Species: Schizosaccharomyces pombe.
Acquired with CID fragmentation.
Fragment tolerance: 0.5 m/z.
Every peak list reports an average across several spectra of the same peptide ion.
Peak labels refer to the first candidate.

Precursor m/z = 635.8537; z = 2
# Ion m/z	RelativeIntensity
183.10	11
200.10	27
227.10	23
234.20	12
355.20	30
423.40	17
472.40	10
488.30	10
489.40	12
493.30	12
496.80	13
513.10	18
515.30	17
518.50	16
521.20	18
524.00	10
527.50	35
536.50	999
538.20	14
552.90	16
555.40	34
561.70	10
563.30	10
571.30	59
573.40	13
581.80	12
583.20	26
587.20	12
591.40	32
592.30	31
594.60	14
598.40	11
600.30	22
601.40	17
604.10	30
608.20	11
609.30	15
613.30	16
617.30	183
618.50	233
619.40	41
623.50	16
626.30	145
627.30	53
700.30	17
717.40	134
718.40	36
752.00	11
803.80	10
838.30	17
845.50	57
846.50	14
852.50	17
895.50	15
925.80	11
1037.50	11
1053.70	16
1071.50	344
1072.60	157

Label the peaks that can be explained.
200.10: b(2); 527.50: y(10)-H2O++; 536.50: y(10)++; 591.40: y(11)-H2O++; 600.30: y(11)++; 717.40: y(7); 718.40: y(7) M+1; 845.50: y(8); 846.50: y(8) M+1; 1071.50: y(10); 1072.60: y(10) M+1

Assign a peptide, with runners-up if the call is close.
AQPEKPVTSVSK
Confidence: 99%

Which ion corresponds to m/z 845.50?
You are looking at y(8) at m/z 845.50, which corresponds to the last 8 residues (KPVTSVSK), charge 1+.